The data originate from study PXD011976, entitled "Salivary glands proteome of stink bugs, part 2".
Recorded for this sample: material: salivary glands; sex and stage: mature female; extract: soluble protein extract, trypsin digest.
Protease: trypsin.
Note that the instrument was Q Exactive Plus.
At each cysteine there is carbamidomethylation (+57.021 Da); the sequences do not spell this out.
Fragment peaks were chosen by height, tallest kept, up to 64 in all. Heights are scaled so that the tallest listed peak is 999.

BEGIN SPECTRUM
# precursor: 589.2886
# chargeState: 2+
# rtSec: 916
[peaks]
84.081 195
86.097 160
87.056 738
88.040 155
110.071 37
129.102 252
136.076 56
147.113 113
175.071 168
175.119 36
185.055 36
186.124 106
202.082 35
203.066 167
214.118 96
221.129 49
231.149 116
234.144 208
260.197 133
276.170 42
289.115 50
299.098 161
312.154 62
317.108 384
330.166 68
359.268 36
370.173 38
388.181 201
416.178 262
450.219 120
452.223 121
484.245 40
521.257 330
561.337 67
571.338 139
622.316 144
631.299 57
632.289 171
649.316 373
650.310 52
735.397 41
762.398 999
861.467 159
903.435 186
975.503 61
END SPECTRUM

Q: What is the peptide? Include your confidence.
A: DSNVIQASESK - confident, 99%

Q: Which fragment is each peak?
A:
147.11 → y1 +K
234.14 → y2 +S
450.22 → y4 +SE
521.26 → y5 +A
649.32 → y6 +Q
762.40 → y7 +I
861.47 → y8 +V
975.50 → y9 +N
203.07 → b2 +DS
317.11 → b3 +N
416.18 → b4 +V
129.10 → y1-H2O
631.30 → y6-H2O
632.29 → y6-NH3
185.06 → b2-H2O
299.10 → b3-H2O
88.04 → a1
175.07 → a2
289.12 → a3
388.18 → a4
186.12 → internal NV-CO
202.08 → internal SN
214.12 → internal NV
84.08 → immonium K-NH3
86.10 → immonium L/I
87.06 → immonium N